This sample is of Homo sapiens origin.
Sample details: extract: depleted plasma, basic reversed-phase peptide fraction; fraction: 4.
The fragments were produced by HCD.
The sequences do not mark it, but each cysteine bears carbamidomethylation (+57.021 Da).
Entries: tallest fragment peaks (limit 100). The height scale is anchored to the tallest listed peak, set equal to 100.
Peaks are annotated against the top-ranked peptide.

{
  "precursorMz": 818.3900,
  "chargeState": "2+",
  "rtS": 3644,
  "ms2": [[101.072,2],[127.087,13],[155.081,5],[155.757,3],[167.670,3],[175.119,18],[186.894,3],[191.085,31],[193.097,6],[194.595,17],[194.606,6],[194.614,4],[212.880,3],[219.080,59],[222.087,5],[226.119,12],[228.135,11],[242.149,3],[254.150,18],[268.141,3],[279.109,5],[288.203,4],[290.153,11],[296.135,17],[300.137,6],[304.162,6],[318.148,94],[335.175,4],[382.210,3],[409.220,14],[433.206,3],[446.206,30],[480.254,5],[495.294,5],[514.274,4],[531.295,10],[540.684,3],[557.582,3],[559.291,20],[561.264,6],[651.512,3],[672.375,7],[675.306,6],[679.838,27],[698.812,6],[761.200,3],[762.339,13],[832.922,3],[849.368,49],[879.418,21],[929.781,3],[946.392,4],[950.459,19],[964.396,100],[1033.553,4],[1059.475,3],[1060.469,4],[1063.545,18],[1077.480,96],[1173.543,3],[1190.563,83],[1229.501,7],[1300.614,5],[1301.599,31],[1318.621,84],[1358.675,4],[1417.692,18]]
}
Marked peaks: 101.07: imm. Q | 155.08: b2-64 | 175.12: y1 | 191.09: a2 | 219.08: b2 | 228.14: int VQ | 242.15: int QL | 254.15: b3-64 | 290.15: a3 | 300.14: b3-18 | 304.16: y2 | 318.15: b3 | 382.21: b4-64 | 433.21: y3 | 446.21: b4 | 495.29: b5-64 | 531.30: a5 | 559.29: b5 | 561.26: y4 | 672.38: b6 | 675.31: y5 | 762.34: y6 | 849.37: y7 | 946.39: y8-18 | 964.40: y8 | 1059.48: y9-18 | 1077.48: y9 | 1173.54: y10-17 | 1190.56: y10 | 1300.61: y11-18 | 1301.60: y11-17 | 1318.62: y11 | 1417.69: y12
Top candidate: M(+15.99)AVQLLDSSNQEER [strong]
Mods: oxidation on M1
Chemical formula: C65H110N20O27S
Calculated mass: 1634.7570 Da
Mass error: +5.2 ppm
Intensity explained: 77%
Backbone bonds with an ion: 12 of 13
Protein: Inter-alpha-trypsin inhibitor heavy chain H4 (ITIH4, Q14624)
Protein positions: 358-371
Observed mass: 1634.765 Da